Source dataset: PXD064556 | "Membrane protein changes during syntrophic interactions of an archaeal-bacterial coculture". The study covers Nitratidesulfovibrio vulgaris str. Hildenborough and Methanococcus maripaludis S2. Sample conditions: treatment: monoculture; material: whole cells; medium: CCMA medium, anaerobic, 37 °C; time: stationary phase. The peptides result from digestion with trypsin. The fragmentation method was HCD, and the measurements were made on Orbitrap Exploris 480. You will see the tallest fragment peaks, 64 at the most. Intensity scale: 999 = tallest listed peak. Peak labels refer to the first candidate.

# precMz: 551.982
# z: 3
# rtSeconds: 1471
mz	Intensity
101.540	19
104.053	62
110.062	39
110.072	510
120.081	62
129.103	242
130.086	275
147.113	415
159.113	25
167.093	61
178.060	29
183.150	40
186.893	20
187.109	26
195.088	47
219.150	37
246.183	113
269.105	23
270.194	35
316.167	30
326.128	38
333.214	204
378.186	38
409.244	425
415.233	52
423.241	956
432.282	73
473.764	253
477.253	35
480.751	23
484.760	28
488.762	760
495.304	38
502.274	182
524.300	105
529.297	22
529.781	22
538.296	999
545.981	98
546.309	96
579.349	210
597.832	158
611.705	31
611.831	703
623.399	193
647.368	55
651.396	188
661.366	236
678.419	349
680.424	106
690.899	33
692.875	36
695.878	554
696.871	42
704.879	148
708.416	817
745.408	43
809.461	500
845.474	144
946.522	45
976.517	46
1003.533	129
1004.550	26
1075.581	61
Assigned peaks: immonium M (104.053), immonium H (110.072), immonium F (120.081), y1-H2O (129.103), y1-NH3 (130.086), y1 (147.113), internal-VS-CO (159.113), internal-GH-CO (167.093), internal-VS (187.109), internal-GH (195.088), y2 (246.183), internal-HM (269.105), b2 (270.194), internal-GHM (326.128), y3 (333.214), internal-MVF (378.186), b9²⁺ (423.241), y4 (432.282), y8²⁺ (473.764), internal-MVFV (477.253), b10²⁺ (488.762), b5 (495.304), y9²⁺ (502.274), b11-NH3²⁺ (529.781), b11²⁺ (538.296), precursor-H2O³⁺ (545.981), precursor-NH3³⁺ (546.309), y5 (579.349), b12²⁺ (611.831), a7 (623.399), b7 (651.396), b13²⁺ (661.366), y6 (678.419), a8 (680.424), y14²⁺ (692.875), b14-H2O²⁺ (695.878), b14²⁺ (704.879), b8 (708.416), b15-H2O²⁺ (745.408), y7 (809.461), b9 (845.474), y8 (946.522), b10 (976.517), y9 (1003.533), b11 (1075.581)
Proposed sequence: RLPAGGVGHMVFVSVK, probability 0.99
PTMs: none
Elemental formula: C75H124N22O18S
Calculated mass: 1652.9185 Da
Matched intensity: 89%
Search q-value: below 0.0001
Protein: Large ribosomal subunit protein uL14 (rpl14, Q6LXE3)
Protein's organism: Methanococcus maripaludis
Neutral mass: 1652.924 Da
Residues the ladder does not order: R1-L2, P3-G5, G6-V7